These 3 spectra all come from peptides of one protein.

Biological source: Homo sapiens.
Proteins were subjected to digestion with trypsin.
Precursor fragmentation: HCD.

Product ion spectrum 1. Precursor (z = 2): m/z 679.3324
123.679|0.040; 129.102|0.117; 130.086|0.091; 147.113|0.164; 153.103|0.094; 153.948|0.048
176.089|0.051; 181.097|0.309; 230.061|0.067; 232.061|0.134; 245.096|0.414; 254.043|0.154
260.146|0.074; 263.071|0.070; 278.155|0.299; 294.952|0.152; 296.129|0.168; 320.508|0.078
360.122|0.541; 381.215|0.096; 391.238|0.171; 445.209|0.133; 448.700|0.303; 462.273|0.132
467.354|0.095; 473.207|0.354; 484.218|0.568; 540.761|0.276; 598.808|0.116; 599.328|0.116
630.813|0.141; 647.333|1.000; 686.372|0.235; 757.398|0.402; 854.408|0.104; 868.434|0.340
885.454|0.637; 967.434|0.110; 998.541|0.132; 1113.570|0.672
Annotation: 129.10 y1-H2O, 130.09 y1-NH3, 147.11 y1, 181.10 b2-CH4SO, 245.10 b2, 263.07 int. M(ox)D, 278.16 y2, 360.12 b3, 391.24 y3, 445.21 a4, 448.70 b8²⁺, 462.27 y4, 473.21 b4, 484.22 b9²⁺, 540.76 b10²⁺, 598.81 y11-CH4SO²⁺, 599.33 y5, 630.81 y11²⁺, 647.33 p-CH4SO²⁺, 686.37 y6, 757.40 y7, 868.43 y8-NH3, 885.45 y8, 967.43 b9, 998.54 y9, 1113.57 y10
Candidate sequences:
- PM(ox)DIQASHALMK | 99%

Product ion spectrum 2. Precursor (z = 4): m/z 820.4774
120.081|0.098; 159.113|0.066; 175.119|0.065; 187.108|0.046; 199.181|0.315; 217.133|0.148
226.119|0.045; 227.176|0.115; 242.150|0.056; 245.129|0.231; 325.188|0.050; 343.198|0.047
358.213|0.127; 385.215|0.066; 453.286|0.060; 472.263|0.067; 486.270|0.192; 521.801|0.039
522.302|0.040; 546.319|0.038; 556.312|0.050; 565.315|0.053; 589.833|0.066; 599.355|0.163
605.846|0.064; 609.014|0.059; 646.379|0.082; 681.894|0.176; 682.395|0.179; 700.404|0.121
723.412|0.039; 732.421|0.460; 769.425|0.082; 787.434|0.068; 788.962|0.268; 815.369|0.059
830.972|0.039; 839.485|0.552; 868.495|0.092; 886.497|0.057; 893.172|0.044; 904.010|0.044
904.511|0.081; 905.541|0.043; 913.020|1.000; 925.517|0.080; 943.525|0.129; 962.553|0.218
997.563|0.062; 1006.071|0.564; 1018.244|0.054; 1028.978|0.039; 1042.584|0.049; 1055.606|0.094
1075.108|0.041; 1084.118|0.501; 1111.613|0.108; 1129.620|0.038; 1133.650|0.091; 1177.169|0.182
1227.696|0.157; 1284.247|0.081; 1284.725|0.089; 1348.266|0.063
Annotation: 120.08 Imm-F, 159.11 int. SV-CO, 175.12 y1, 187.11 int. SV, 199.18 a2, 217.13 int. PF-CO, 227.18 b2, 242.15 int. IQ, 245.13 int. PF, 325.19 int. QLT-H2O, 343.20 int. QLT, 358.21 int. IPF, 453.29 y7²⁺, 486.27 int. PFIQ, 546.32 y9²⁺, 589.83 y10²⁺, 599.36 int. PFIQL, 609.01 y16³⁺, 646.38 y11²⁺, 681.89 y12²⁺, 682.40 y12²⁺ 13C, 700.40 int. PFIQLT, 723.41 y13-H2O²⁺, 732.42 y13²⁺, 788.96 y14²⁺, 830.97 y15-NH3²⁺, 839.49 y15²⁺, 904.01 y16-H2O²⁺, 904.51 y16-NH3²⁺, 913.02 y16²⁺, 962.55 y17²⁺, 997.56 y18-NH3²⁺, 1006.07 y18²⁺, 1018.24 y28³⁺, 1055.61 y19²⁺, 1075.11 y20-H2O²⁺, 1084.12 y20²⁺, 1133.65 y21²⁺, 1177.17 y22²⁺, 1227.70 y23²⁺, 1348.27 y25²⁺
Candidate sequences:
- LIPFIQLTSVGVSVFTLTALSADRYKAIVR | 99%

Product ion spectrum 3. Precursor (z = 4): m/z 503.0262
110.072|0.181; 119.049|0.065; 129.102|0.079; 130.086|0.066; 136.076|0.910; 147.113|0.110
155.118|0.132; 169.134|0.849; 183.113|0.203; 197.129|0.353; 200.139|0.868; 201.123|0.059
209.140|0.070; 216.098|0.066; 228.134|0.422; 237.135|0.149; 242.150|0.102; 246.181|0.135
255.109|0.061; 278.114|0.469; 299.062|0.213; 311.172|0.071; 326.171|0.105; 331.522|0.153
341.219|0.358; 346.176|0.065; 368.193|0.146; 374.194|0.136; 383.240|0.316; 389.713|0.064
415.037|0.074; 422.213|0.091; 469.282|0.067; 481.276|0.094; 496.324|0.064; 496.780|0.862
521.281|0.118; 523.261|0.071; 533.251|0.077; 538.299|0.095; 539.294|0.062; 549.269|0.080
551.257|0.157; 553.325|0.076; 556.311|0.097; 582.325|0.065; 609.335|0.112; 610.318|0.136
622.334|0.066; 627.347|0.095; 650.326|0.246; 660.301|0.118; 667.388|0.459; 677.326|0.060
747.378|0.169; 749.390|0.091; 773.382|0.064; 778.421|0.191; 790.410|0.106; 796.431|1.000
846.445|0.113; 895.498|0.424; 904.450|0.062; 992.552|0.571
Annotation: 110.07 Imm-H, 129.10 y1-H2O, 130.09 y1-NH3, 136.08 Imm-Y, 147.11 y1, 169.13 int. PV-CO, 197.13 int. PV, 200.14 a2, 209.14 int. HV-CO, 216.10 int. QS, 228.13 b2, 237.14 int. HV, 242.15 int. IQ, 246.18 y2, 278.11 int. YN, 326.17 int. PVE, 331.52 y9³⁺, 341.22 b3, 383.24 y3, 389.71 y7-H2O²⁺, 422.21 int. GNIH, 469.28 b4, 496.32 y4, 496.78 y9²⁺, 538.30 b5-H2O, 553.33 y10²⁺, 556.31 b5, 609.34 b6-H2O, 610.32 b6-NH3, 627.35 b6, 667.39 y6, 773.38 b7-NH3, 778.42 y7-H2O, 790.41 b7, 796.43 y7, 895.50 y8, 904.45 b8, 992.55 y9
Candidate sequences:
- NLIQSAYNLPVEGNIHVK | 99%

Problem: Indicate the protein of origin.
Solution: Gastrin-releasing peptide receptor (GRPR, P30550).

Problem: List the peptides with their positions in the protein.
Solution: LIPFIQLTSVGVSVFTLTALSADRYKAIVR (115-144), PMDIQASHALMK (145-156), NLIQSAYNLPVEGNIHVK (236-253).

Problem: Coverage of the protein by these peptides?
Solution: The peptides include 60 of the 384 residues of the protein (16%).